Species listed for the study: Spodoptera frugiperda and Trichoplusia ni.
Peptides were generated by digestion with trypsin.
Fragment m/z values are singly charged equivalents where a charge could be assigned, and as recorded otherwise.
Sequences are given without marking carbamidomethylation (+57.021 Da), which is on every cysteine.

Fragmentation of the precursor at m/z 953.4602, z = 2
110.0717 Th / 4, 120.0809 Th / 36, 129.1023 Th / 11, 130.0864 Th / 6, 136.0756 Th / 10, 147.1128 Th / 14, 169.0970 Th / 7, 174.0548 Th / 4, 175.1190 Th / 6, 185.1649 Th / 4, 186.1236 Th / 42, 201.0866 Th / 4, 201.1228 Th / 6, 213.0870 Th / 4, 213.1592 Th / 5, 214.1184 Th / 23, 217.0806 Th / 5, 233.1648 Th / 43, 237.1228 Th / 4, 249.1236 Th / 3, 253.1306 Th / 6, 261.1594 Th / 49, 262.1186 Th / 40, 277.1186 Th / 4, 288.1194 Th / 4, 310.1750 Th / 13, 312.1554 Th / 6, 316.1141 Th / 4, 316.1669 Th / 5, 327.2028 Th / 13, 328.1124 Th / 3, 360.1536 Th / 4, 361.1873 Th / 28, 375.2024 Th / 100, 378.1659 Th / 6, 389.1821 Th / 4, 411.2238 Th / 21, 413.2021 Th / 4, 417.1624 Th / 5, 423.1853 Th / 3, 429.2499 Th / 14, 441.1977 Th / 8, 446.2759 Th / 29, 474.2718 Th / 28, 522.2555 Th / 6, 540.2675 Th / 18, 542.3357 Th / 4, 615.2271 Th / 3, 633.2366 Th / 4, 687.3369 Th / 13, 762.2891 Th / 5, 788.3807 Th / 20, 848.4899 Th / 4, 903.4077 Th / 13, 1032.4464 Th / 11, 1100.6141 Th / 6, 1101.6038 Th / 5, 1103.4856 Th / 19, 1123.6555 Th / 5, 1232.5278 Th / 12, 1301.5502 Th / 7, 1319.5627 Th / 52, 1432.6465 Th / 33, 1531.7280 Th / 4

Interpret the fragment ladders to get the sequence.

Precursor neutral mass is 1904.906 Da (m/z 953.4602, charge state 2+).

The y ladder begins at 19.018 (water plus a proton) and is read from the C-terminus:
y1 147.1128: +128.0950 = K
y2 310.1750: +163.0622 = Y
y3 411.2238: +101.0488 = T
y4 540.2675: +129.0437 = E
y5 687.3369: +147.0694 = F
y6 788.3807: +101.0438 = T
y7 903.4077: +115.0270 = D
y8 1032.4464: +129.0387 = E
y9 1103.4856: +71.0392 = A
y10 1232.5278: +129.0422 = E
y11 1319.5627: +87.0349 = S
y12 1432.6465: +113.0838 = L/I
y13 1531.7280: +99.0815 = V
Delta (MH+ - last y): 374.19 = a gap (residues unknown)

Starting from a proton (1.007), the b series reads from the N-terminus:
b2 261.1594: +260.1521 = perhaps F + L/I (order unknown)
b3 375.2024: +114.0430 = N
b4 474.2718: +99.0694 = V

That gives [gap 260.1521]NVLSEAEDTFETYK; these steps do not settle the rest. Leu and Ile weigh the same, so both are written L.

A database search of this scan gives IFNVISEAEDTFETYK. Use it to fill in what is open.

The gap of 260.1521 is IF, calculated 260.152.
Total: 1904.904 Da calculated, 1904.906 Da from the precursor.

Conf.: very high, 99%
Marked peaks:
147.11  y(1)
310.18  y(2)
411.22  y(3)
540.27  y(4)
687.34  y(5)
788.38  y(6)
903.41  y(7)
1032.45  y(8)
1103.49  y(9)
1232.53  y(10)
1319.56  y(11)
1432.65  y(12)
1531.73  y(13)
261.16  b(2)
375.20  b(3)
474.27  b(4)
129.10  y(1)-H2O
130.09  y(1)-NH3
522.26  y(4)-H2O
1301.55  y(11)-H2O
233.16  a(2)
446.28  a(4)
185.16  int. VI-CO
186.12  int. NV-CO
201.09  int. EA
201.12  int. IS
213.16  int. VI
214.12  int. NV
217.08  int. SE
249.12  int. TF
262.12  int. FN
277.12  int. FE
288.12  int. SEA
316.11  int. AED
327.20  int. NVI
360.15  int. TFE-H2O
361.19  int. FNV
378.17  int. TFE
417.16  int. SEAE
120.08  F immonium
136.08  Y immonium